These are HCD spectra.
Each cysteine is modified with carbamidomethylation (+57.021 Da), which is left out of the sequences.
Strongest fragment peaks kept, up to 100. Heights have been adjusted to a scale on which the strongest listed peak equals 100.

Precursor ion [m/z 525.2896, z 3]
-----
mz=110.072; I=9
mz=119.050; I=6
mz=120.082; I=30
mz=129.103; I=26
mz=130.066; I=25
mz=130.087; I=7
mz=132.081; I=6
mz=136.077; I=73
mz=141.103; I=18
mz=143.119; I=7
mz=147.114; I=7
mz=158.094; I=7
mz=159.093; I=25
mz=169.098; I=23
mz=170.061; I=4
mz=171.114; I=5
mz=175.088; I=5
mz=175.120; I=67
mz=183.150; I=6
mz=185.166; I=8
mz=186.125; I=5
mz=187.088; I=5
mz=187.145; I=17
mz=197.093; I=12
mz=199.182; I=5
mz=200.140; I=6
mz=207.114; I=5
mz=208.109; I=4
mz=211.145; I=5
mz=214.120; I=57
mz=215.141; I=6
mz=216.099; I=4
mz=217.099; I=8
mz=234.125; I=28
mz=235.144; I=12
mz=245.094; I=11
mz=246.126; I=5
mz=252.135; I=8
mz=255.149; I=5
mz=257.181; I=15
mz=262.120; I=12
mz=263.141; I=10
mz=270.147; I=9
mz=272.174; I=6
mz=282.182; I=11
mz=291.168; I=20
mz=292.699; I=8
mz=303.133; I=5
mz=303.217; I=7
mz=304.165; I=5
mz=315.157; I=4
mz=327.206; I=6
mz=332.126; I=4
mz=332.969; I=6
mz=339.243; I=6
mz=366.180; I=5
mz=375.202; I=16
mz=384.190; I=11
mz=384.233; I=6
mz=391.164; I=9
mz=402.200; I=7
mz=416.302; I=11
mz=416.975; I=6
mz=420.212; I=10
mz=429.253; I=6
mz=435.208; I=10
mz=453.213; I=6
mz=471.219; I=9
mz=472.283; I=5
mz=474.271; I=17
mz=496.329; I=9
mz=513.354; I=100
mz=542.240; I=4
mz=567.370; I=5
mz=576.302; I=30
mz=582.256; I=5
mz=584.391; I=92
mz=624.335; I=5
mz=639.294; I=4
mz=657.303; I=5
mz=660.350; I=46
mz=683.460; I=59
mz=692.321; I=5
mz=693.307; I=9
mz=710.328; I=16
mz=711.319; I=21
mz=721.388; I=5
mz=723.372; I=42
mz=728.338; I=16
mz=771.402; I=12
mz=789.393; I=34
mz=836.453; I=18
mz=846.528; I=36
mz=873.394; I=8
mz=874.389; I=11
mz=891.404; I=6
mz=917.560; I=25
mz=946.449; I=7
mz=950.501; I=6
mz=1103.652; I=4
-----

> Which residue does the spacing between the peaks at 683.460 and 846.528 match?
The gap equals 163.068 and corresponds to tyrosine (Y), which has a residue mass of 163.063.

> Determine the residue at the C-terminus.
R = arginine.

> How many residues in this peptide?
Number of residues: 14.

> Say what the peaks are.
- 175.120: y1 +R
- 303.217: y2 +K
- 416.302: y3 +L
- 513.354: y4 +P
- 257.181: y4++
- 584.391: y5 +A
- 292.699: y5++
- 683.460: y6 +V
- 846.528: y7 +Y
- 917.560: y8 +A
- 1103.652: y9 +W
- 169.098: b2 +PA
- 270.147: b3 +T
- 384.190: b4 +N
- 471.219: b5 +S
- 657.303: b6 +W
- 728.338: b7 +A
- 891.404: b8 +Y
- 158.094: y1-NH3
- 200.140: y3-NH3++
- 496.329: y4-NH3
- 567.370: y5-NH3
- 252.135: b3-H2O
- 366.180: b4-H2O
- 453.213: b5-H2O
- 639.294: b6-H2O
- 710.328: b7-H2O
- 711.319: b7-NH3
- 873.394: b8-H2O
- 874.389: b8-NH3
- 141.103: a2
- 143.119: internal-VA-CO
- 171.114: internal-VA
- 183.150: internal-PL-CO
- 211.145: internal-PL
- 216.099: internal-TN
- 235.144: internal-YV-CO
- 263.141: internal-YV
- 282.182: internal-APL
- 303.133: internal-TNS
- 339.243: internal-PLK
- 136.077: imm Y
- 159.093: imm W

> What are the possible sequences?
PATNSWAYVAPLKR
Estimated probability: 0.99

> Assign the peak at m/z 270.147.
At m/z 270.147 the ion is b3, which denotes the first 3 residues (PAT), charge 1+.